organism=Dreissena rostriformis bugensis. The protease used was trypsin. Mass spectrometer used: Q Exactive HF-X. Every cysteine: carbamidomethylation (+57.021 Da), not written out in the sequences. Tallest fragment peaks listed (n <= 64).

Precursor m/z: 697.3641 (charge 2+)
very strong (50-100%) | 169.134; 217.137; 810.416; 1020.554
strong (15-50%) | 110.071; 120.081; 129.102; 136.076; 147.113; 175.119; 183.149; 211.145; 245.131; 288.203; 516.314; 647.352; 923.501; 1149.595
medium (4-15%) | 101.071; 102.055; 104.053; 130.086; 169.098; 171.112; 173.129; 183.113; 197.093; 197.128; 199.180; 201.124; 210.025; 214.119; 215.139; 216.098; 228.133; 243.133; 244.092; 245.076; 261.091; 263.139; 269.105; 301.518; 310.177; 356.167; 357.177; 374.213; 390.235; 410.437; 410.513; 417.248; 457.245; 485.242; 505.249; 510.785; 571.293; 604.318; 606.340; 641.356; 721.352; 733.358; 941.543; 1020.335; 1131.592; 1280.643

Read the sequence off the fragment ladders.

Precursor m/z 697.3641, charge 2+, neutral mass 1392.714 Da.

Take water plus a proton (19.018) as the start and read the y series from the C-terminus:
y1 175.119: +156.101 = R
y2 288.203: +113.084 = L/I
y3 417.248: +129.045 = E
y4 516.314: +99.066 = V
y5 647.352: +131.038 = M
y6 810.416: +163.064 = Y
y7 923.501: +113.085 = L/I
y8 1020.554: +97.053 = P
y9 1149.595: +129.041 = E
y10 1280.643: +131.048 = M
From the last y ion up to MH+: 113.08 = L/I

The peptide matched here is LMEPIYMVEIR; its mass is calculated as 1392.715 Da. These steps cannot tell L from I.

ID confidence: secure
Annotation: 1020.554 y(8), 217.137 a(2), 810.416 y(6), 245.131 b(2), 183.149 int PI-CO, 288.203 y(2), 647.352 y(5), 1149.595 y(9), 175.119 y(1), 136.076 Imm-Y, 923.501 y(7), 211.145 int PI, 516.314 y(4), 104.053 Imm-M, 417.248 y(3), 261.091 int ME, 215.139 int EI-CO, 102.055 Imm-E, 243.133 int EI, 1280.643 y(10), 1131.592 y(9)-H2O, 510.785 y(8)²⁺, 505.249 int PIYM, 604.318 int PIYMV, 356.167 b(3)-H2O, 733.358 int PIYMVE